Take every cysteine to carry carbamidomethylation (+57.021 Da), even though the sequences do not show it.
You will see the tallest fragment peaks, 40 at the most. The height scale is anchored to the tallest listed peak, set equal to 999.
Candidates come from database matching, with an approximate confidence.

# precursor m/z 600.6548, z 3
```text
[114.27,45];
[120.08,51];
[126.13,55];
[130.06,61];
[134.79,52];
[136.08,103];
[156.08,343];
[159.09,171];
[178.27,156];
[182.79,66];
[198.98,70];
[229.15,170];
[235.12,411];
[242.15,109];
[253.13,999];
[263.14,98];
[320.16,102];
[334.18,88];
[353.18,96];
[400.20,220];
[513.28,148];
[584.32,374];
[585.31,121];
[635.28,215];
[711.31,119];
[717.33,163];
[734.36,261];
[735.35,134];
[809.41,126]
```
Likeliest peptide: WDIGYVLQQIALFPH
P(correct): 99%
Modifications: none | Elemental formula: C88H126N20O21 | Precursor error: +1.1 ppm | Matched intensity: 69% | Bonds covered: 6 of 14 | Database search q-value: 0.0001 | Observed mass: 1798.943 Da | Termini: one end was not made by the enzyme | Order taken from the database: W1-Y5, L7-I10, A11-L12
Marked peaks:
156.08 y1
253.13 y2
400.20 y3
584.32 y5
635.28 b5
734.36 b6
235.12 y2-H2O
242.15 int. LQ
263.14 int. YV
320.16 int. GYV
334.18 int. IGY
120.08 imm. F
136.08 imm. Y
159.09 imm. W

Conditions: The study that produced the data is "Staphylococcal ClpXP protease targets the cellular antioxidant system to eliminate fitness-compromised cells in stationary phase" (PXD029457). Species: Staphylococcus aureus. The study asks how Staphylococcus aureus maintains population fitness in stationary phase after growth with excess glucose, proposing that acetate-induced protein damage triggers ClpXP-dependent cell death by degrading antioxidant capacity. Proteomes of a clpP mutant and wild type were compared in stationary phase, with three biological replicates per group. Enzyme used for proteolysis: trypsin. Spectra were acquired on Orbitrap Fusion Lumos.